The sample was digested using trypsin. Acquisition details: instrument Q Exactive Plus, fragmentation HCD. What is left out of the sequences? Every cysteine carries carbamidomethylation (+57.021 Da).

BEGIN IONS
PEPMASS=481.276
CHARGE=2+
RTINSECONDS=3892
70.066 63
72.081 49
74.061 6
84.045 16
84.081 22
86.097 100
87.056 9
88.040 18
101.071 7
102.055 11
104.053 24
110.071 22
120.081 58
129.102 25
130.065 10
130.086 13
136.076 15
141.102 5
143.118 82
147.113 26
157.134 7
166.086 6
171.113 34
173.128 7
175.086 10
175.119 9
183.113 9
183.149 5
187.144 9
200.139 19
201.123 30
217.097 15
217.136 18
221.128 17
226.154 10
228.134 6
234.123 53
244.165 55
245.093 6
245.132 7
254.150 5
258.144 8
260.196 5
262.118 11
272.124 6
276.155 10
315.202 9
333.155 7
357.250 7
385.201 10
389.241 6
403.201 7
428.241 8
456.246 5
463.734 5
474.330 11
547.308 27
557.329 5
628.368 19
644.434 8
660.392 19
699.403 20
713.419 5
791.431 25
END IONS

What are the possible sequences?
AVMISAIEK
Match confidence: 0.90

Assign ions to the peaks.
mz,ion
72.081,immonium V
84.045,immonium E-H2O
84.081,immonium K-NH3
86.097,immonium L/I
102.055,immonium E
104.053,immonium M
129.102,y1-H2O
130.086,y1-NH3
143.118,a2
147.113,y1
171.113,b2
258.144,y2-H2O
276.155,y2
389.241,y3
403.201,internal MISA
547.308,y5
660.392,y6
791.431,y7
Likely also present: NFAAELAPK, charge 2, m/z 480.76; its peaks: y2 244.165, b2 262.118, y3 315.202, b3 333.155, y5 557.329, y6 628.368, y7 699.403